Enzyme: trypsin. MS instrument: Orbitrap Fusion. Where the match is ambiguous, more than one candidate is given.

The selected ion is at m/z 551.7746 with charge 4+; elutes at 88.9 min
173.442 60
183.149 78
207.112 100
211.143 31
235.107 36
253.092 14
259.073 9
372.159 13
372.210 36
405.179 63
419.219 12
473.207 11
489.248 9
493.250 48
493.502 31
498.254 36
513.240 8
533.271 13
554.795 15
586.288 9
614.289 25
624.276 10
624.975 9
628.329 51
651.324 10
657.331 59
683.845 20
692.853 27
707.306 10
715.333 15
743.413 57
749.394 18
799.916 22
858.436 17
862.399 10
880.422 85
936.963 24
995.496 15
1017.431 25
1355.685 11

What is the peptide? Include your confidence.
YAPIC[Carboxymethyl]TLEFLHDPIKPC[Carboxymethyl]K (99%)

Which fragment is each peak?
  405.179 y(3) +PC[Carboxymethyl]K
  533.271 y(4) +K
  743.413 y(6) +PI
  372.210 y(6)++
  858.436 y(7) +D
  995.496 y(8) +H
  498.254 y(8)++
  554.795 y(9)++ +L
  628.329 y(10)++ +F
  419.219 y(10)+++
  692.853 y(11)++ +E
  749.394 y(12)++ +L
  799.916 y(13)++ +T
  880.422 y(14)++ +C[Carboxymethyl]
  936.963 y(15)++ +I
  624.975 y(15)+++
  657.331 y(16)+++ +P
  493.250 y(16)++++
  235.107 b(2) +YA
  707.306 b(6)
  489.248 y(8)-H2O++
  683.845 y(11)-H2O++
  207.112 a(2)
  183.149 internal-PI-CO
  211.143 internal-PI
  253.092 internal-HD
  259.073 internal-PC[Carboxymethyl]
  372.159 internal-PIC[Carboxymethyl]
  473.207 internal-PIC[Carboxymethyl]T
  586.288 internal-PIC[Carboxymethyl]TL
  715.333 internal-PIC[Carboxymethyl]TLE
  493.502 y(16)++++ isotope